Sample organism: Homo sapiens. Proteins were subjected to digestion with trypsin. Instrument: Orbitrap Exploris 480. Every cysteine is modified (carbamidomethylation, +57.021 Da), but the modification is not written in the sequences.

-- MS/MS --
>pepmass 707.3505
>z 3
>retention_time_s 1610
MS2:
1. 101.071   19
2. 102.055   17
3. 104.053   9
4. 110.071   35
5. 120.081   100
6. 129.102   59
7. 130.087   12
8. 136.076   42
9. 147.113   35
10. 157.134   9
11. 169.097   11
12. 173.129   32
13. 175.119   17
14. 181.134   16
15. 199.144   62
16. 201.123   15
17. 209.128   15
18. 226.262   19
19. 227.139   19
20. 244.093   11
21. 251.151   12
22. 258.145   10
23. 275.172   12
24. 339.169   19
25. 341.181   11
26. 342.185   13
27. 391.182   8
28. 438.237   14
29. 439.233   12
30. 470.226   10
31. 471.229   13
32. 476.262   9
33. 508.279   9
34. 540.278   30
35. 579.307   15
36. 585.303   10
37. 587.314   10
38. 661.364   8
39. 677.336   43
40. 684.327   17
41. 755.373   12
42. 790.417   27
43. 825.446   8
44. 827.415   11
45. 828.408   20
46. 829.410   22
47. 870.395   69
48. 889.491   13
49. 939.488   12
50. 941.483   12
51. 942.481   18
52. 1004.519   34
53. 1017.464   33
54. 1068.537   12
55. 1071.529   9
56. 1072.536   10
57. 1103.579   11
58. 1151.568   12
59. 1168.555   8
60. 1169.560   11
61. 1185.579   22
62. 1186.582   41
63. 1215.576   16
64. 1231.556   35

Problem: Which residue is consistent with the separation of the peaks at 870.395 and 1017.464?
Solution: A gap of 147.069 fits phenylalanine (F), residue mass 147.068.

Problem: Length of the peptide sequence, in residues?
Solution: Its length is 18 residues.

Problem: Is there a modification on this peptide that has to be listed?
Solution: No, none to report.

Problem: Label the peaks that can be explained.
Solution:
- y1, 175.119
- y3, 439.233
- y4, 540.278
- y5, 677.336
- y5 2+, 339.169
- y6, 790.417
- y7, 889.491
- y8, 1004.519
- y9, 1103.579
- b6, 684.327
- b7, 755.373
- b8, 870.395
- b9, 1017.464
- b11, 1231.556
- int. LH, 251.151
- imm H, 110.071
- imm F, 120.081
- imm Y, 136.076

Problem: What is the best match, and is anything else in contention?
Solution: RLSPDDADFVDVLHTYTR (almost certain, 99%)
Probable second peptide in the scan: TVM(ox)ENFVAFVDK [z=2] - y1 147.113, b2 201.123, y4 508.279, y7 825.446, y8 939.488, y9 1068.537, y10 1215.576